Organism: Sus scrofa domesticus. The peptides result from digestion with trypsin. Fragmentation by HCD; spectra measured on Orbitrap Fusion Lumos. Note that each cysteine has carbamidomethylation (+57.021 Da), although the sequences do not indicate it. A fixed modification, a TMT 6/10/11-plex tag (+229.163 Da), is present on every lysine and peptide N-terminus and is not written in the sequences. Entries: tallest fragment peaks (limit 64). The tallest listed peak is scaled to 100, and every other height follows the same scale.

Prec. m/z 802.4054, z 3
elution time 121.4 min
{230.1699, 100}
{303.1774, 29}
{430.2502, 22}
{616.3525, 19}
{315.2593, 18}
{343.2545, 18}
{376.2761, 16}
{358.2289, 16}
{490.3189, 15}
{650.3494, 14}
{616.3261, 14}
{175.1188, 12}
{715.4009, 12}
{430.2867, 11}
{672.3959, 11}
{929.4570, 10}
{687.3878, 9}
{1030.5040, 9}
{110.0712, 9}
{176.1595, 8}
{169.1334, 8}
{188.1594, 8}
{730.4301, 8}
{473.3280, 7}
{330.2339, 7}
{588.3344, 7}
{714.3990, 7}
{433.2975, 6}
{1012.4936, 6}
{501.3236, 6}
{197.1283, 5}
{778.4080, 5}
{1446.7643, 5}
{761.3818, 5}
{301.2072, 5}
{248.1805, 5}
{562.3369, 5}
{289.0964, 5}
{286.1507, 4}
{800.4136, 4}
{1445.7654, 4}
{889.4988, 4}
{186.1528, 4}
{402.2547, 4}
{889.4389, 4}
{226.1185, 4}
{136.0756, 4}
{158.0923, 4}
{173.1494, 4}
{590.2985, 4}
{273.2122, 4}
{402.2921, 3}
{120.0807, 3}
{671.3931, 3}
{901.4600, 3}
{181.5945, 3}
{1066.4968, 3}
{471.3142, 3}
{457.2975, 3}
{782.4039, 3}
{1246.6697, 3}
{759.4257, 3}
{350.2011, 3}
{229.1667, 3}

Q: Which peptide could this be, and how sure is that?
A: AEWPSETPVLCQQCGGK
How sure: 99%

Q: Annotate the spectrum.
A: whole tag = 230.17; b2 = 430.25; y1 = 376.28; y3 = 490.32; y4 = 650.35; b3 = 616.33; b6 = 929.46; b7 = 1030.50; a3 = 588.33; y2 = 433.30; b7-H2O = 1012.49; y5 = 778.41; y5-NH3 = 761.38; b1 = 301.21; b5 = 800.41; a2 = 402.25; y6-NH3 = 889.44; y8²⁺ = 590.30; a1 = 273.21; a6 = 901.46; y7 = 1066.50; b5-H2O = 782.40

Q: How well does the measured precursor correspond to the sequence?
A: Theory gives m/z 802.4046; the error is then +0.9 ppm.